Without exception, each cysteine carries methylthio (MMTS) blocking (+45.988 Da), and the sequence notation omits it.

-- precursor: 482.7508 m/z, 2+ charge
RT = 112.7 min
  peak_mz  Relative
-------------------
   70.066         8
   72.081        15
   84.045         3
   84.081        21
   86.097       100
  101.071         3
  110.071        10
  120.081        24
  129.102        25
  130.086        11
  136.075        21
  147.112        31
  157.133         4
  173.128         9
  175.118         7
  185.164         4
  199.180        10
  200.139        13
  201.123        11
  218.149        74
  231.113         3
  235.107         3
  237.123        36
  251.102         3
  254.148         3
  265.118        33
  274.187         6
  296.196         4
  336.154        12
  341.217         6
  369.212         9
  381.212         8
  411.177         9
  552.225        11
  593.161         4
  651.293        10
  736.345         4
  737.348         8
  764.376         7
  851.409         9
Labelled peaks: immonium V at 72.081; immonium E-H2O at 84.045; immonium L/I at 86.097; a2+ at 173.128; y1+ at 175.118; b2+ at 201.123; y2+ at 274.187; b3-H2O+ at 296.196; y4+ at 552.225; y5+ at 651.293; y6+ at 764.376; y7+ at 851.409
Leading candidate: LSLVCEVR
Confidence: 99%
Mods: only the fixed ones
Formula: C40H73N11O12S2
Mass error: -1.2 ppm
Backbone bonds with an ion: 6 of 7
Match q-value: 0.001
Source protein: pH-response regulator protein palF/RIM8 (RIM8, P53179)
Organism: Saccharomyces cerevisiae

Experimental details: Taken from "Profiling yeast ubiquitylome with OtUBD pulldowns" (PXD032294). The material is from Saccharomyces cerevisiae. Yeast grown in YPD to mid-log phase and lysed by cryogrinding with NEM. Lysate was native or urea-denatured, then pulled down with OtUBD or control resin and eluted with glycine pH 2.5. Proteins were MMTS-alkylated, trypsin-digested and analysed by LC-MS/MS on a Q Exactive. Recorded for this sample: material: whole cell lysate, affinity pulldown eluate; medium: YPD; time: mid-exponential phase. The proteins underwent trypsin digestion. Instrument of acquisition: Q Exactive.